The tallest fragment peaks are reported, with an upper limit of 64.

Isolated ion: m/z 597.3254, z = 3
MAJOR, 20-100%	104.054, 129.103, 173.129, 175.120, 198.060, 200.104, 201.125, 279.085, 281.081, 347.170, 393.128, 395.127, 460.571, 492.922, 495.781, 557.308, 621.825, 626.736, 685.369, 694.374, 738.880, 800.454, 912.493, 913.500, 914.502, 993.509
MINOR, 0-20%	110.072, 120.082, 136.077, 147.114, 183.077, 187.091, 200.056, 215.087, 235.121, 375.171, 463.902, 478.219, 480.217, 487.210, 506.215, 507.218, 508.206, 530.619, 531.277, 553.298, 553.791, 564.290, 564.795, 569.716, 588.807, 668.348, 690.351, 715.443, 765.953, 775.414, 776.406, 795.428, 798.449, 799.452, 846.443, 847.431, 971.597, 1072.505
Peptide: SLLPHHDLPTYRGQR
Reliability: 0.99
Could also be: n/a
Modifications: none; Monoisotopic mass: 1788.9383 Da; Error: +8.9 ppm; Explained intensity: 33%; Backbone bonds with an ion: 8 of 14; From protein: CRISPR-associated protein Cmr1 (DEACI_0434, A0A8S0Y046); Position in protein: 86-100; Species: Acididesulfobacillus acetoxydans; Neutral mass: 1788.954 Da
Ion assignments:
| m/z | ion |
|---|---|
| 175.120 | y1 |
| 495.781 | y8++ |
| 553.298 | y9++ |
| 621.825 | y10++ |
| 690.351 | y11++ |
| 738.880 | y12++ |
| 492.922 | y12+++ |
| 795.428 | y13++ |
| 530.619 | y13+++ |
| 201.125 | b2 |
| 685.369 | b6 |
| 913.500 | b8 |
| 173.129 | a2 |
| 487.210 | internal PHHD |
| 110.072 | imm H |
| 136.077 | imm Y |

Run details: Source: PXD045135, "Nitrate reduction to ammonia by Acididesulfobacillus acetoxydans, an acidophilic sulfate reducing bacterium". Organism: Acididesulfobacillus acetoxydans. Conditions of this sample: strain: DSM 29876; material: cells; medium: anoxic basal medium with glycerol and yeast extract; time: mid-exponential phase; treatment: sulfate as electron acceptor (20 mM sulfate). Peptides were produced with trypsin as the protease. Data were collected with HCD fragmentation on Orbitrap Exploris 480.